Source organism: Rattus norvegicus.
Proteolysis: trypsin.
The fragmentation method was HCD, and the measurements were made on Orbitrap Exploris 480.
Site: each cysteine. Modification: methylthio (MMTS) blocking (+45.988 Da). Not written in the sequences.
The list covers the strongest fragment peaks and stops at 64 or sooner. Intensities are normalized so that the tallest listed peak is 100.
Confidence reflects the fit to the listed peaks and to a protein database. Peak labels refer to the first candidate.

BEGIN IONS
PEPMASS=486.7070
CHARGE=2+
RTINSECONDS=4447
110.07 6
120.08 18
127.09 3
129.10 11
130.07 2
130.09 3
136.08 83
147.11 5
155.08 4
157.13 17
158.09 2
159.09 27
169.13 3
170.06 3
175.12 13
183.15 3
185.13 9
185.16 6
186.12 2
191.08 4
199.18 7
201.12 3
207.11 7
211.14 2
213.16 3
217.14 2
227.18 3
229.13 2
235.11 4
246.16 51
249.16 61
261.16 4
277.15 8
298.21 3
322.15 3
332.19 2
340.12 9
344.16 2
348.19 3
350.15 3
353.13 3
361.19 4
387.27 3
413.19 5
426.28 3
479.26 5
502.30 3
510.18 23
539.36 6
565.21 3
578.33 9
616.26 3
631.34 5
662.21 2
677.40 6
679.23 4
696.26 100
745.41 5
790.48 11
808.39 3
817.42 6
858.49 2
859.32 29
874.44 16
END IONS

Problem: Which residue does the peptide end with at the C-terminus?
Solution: The residue is arginine (R).

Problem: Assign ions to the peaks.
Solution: 696.26 [y5], 136.08 [Imm-Y], 249.16 [a2], 246.16 [y2], 859.32 [y6], 159.09 [Imm-W], 510.18 [y4], 175.12 [y1], 340.12 [y5-NH3(2+)], 277.15 [b2], 679.23 [y5-NH3], 361.19 [y3], 350.15 [int. YW], 322.15 [int. YW-CO], 158.09 [y1-NH3], 344.16 [y3-NH3], 229.13 [y2-NH3]

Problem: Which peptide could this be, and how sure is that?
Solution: {"LYWCDAR": "firm"}

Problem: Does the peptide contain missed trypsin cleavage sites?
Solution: The peptide contains none.

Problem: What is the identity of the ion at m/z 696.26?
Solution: The ion y5 gives the peak at m/z 696.26; it corresponds to the last 5 residues (WCDAR), charge 1+.

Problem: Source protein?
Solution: Prolow-density lipoprotein receptor-related protein 1 (Lrp1, G3V928), residues 2067 to 2073; number of other genes with the same peptide: 1.

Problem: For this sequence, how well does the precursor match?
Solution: The theoretical m/z is 486.7069, which gives an error of +0.1 ppm.